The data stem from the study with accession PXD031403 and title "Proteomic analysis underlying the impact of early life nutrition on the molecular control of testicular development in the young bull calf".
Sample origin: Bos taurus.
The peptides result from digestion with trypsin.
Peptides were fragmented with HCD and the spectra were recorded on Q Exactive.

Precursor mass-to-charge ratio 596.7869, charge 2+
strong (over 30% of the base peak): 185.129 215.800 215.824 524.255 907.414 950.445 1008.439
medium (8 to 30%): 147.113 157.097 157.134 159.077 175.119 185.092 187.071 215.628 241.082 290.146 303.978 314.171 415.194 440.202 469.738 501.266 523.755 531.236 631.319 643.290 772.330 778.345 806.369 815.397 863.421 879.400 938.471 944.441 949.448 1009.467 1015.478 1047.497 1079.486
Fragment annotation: y1 (175.12), y2 (290.15), y5 (631.32), y6 (778.35), y7 (879.40), y7++ (440.20), y8 (1008.44), y9 (1079.49), b2 (185.13), b3 (314.17), y7-CH4SO (815.40), y8-CH4SO (944.44), y9-CH4SO (1015.48), y9-H2O++ (531.24), b7-H2O (772.33), a2 (157.13)
Proposed peptides:
1. LAETM[Oxidation]NNIDR (prob. 0.99)
Chemical formula: C47H81N15O19S | Share of listed intensity explained: 37% | Backbone bonds with an ion: 7 of 9 | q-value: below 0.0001 | Precursor neutral mass: 1191.559 Da | Order not fixed by the main ion series: N6-I8